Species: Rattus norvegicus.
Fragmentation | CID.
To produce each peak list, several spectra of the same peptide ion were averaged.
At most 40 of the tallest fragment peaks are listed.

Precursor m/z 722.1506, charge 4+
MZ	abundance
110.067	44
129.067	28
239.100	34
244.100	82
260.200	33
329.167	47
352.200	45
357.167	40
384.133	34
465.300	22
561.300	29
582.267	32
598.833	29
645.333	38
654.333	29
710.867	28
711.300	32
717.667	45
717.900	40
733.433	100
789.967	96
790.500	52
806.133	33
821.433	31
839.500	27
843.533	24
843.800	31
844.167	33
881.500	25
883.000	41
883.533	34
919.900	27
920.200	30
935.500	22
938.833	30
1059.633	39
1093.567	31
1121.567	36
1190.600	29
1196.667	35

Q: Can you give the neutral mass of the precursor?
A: 2884.573 Da [(m/z − 1.00728) × 4].

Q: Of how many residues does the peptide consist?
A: 27 amino acid residues.

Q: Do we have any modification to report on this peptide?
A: None to report.

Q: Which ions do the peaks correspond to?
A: 129.067 is b2 | 244.100 is b3 | 260.200 is y2 | 352.200 is int(ITH) | 357.167 is b4 | 384.133 is int(HMD) | 561.300 is b11^2 | 598.833 is y10^2 | 645.333 is b13-H2O^2 | 654.333 is b13^2 | 710.867 is b14^2 | 717.667 is precursor-H2O^4 | 717.900 is precursor-NH3^4 | 733.433 is y13^2 | 789.967 is y14^2 | 806.133 is y22^3 | 821.433 is b8 | 839.500 is y15^2 | 843.800 is y23^3 | 881.500 is y24^3 | 883.000 is y16^2 | 935.500 is b9 | 938.833 is y26^3 | 1059.633 is y9 | 1093.567 is a11 | 1121.567 is b11 | 1190.600 is b12-H2O | 1196.667 is y10

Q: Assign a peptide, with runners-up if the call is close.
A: AGDLITHINGESVLGLVHMDVVELLLK [99%]